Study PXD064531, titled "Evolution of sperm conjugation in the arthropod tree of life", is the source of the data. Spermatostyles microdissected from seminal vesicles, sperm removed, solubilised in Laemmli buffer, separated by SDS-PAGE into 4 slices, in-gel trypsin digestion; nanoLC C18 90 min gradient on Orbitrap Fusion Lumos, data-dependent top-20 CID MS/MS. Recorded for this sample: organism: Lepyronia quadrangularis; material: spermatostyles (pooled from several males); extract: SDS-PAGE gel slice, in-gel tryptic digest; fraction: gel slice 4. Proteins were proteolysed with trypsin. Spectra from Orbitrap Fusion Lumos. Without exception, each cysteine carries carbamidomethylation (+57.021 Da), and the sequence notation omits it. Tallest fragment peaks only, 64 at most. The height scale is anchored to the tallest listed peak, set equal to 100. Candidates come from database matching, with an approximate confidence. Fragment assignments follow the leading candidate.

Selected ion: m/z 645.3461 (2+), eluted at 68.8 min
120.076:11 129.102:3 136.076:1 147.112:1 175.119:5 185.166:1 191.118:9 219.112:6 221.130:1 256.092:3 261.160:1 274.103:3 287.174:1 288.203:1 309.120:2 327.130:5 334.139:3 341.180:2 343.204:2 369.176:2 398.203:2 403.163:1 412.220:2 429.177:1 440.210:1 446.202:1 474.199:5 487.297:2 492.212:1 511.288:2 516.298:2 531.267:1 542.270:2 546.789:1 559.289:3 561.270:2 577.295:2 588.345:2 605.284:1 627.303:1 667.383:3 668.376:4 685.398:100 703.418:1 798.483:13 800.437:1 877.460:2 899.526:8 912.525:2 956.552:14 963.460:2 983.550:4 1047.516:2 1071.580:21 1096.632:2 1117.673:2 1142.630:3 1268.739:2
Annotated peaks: y1 at 175.119, y2 at 288.203, y4 at 487.297, y5 at 588.345, y7 at 798.483, y8 at 899.526, y9 at 956.552, y10 at 1071.580, y11 at 1142.630, b2 at 219.112, b3 at 334.139, b5 at 492.212, b5-H2O at 474.199, a2 at 191.118, int(N[Deamidated]GT-H2O) at 256.092, int(N[Deamidated]GT) at 274.103, int(PLTAQ) at 511.288
Proposed peptide: FAN[Deamidated]GTPLTAQLR, 0.60; else FAN[Deamidated]GPTLTAQLR, 0.15
The order of two neighbouring residues is in doubt.